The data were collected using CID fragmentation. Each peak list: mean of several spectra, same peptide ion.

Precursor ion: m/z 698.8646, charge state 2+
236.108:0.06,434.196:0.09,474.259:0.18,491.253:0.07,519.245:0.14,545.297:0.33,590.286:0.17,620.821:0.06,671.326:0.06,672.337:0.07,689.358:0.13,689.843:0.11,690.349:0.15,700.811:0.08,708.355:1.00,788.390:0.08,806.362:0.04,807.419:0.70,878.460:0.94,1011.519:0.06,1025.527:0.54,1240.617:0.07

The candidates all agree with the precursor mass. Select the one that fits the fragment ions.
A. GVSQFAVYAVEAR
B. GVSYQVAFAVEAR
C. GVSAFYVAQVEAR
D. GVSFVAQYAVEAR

It is A, GVSQFAVYAVEAR.

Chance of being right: 99%
Assignments: y4 474.259; y5 545.297; y6 708.355; y7 807.419; y8 878.460; y9 1025.527; y11 1240.617; y11²⁺ 620.821; b5 519.245; b6 590.286; b7 689.358; b7-H2O 671.326; b7-NH3 672.337; a5 491.253; parent-H2O²⁺ 689.843; parent-NH3²⁺ 690.349; internal-SQFA 434.196